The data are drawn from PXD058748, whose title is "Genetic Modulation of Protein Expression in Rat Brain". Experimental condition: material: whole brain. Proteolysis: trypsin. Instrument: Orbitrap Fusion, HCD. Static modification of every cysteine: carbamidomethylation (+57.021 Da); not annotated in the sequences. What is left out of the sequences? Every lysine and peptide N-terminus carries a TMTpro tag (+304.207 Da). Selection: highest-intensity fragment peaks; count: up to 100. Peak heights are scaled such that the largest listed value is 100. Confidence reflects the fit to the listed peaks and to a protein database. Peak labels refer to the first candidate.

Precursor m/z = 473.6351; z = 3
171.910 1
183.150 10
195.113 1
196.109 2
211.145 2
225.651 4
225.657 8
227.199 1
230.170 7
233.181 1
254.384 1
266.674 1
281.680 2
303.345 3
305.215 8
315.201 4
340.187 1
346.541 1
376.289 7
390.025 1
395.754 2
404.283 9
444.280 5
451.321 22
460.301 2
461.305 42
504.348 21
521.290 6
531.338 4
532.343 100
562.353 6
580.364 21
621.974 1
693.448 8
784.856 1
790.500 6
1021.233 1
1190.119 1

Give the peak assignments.
451.321 (y1 +K); 580.364 (y2 +E); 693.448 (y3 +L); 790.500 (y4 +P); 395.754 (y4^2); 444.280 (y5^2 +P); 404.283 (b1 +V); 461.305 (b2 +G); 532.343 (b3 +A); 562.353 (y2-H2O); 281.680 (y2-H2O^2); 376.289 (a1); 504.348 (a3); 183.150 (internal PL-CO); 195.113 (internal PP); 211.145 (internal PL); 340.187 (internal PLE); 305.215 (whole tag)

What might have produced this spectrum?
VGAPPLEK [secure]

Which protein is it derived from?
Trifunctional enzyme subunit beta, mitochondrial (Hadhb, Q60587), residues 410 to 417.

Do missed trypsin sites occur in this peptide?
Count: 0.

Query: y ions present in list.
y1, y2, y3, y4 and y5.

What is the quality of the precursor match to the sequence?
Theoretical m/z 473.6336; mass error +3.1 ppm.